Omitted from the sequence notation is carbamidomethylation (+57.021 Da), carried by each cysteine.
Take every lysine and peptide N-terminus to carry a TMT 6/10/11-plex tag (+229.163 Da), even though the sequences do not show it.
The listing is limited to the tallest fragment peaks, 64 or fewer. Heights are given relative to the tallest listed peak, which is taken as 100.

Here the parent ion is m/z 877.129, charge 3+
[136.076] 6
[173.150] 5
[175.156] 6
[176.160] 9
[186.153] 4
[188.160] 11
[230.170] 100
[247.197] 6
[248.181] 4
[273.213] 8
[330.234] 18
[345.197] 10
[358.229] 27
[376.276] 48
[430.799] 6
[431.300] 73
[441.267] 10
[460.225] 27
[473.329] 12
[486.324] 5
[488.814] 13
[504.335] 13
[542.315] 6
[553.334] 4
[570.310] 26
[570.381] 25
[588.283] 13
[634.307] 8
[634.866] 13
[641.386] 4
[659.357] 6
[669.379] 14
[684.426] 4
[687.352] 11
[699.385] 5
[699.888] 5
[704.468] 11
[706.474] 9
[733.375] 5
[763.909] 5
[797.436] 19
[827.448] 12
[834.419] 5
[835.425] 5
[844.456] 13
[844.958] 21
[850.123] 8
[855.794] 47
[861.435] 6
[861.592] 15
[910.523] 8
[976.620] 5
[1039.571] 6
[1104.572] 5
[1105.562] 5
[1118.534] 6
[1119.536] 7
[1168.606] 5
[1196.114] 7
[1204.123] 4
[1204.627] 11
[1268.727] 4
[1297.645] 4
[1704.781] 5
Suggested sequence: QM[Oxidation]EVQLEEEYEDKQK (confident, 99%)
Mods: oxidation on M2; Calculated mass: 2628.3561 Da; Bonds covered: 12 of 14; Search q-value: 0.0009; Protein: Unconventional myosin-XVIIIa (Myo18a, Q9JMH9); Position in protein: 1606-1620; Order not fixed by the main ion series: M2-E3, L6-E7
Peak assignments: {"376.28": "y1 +K", "504.34": "y2 +Q", "861.59": "y3 +K", "431.30": "y3^2", "976.62": "y4 +D", "488.81": "y4^2", "553.33": "y5^2 +E", "1268.73": "y6 +Y", "634.87": "y6^2", "699.39": "y7^2 +E", "763.91": "y8^2 +E", "358.23": "b1 +Q", "634.31": "b3 +M[Oxidation]E", "733.38": "b4 +V", "861.44": "b5 +Q", "486.32": "y2-H2O", "441.27": "b2-CH4SO", "570.31": "b3-CH4SO", "669.38": "b4-CH4SO", "797.44": "b5-CH4SO", "910.52": "b6-CH4SO", "1168.61": "b8-CH4SO", "1297.65": "b9-CH4SO", "1704.78": "b12-CH4SO", "330.23": "a1", "855.79": "precursor-CH4SO^3", "136.08": "Imm-Y", "230.17": "tag ion", "699.89": "y7^2 M+1"}

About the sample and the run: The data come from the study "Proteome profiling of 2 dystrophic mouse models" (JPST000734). Taxon: Mus musculus. Experimental condition: strain: C57BL/6 background; material: tibialis anterior muscle; health: mixed: healthy and Duchenne muscular dystrophy models; time: 16 weeks of age; multiplexed genotypes: wild type, mdx, mdx52 (3 mice each); fraction: IEF fraction 33. Digested with trypsin. Data were collected with HCD fragmentation on Q Exactive.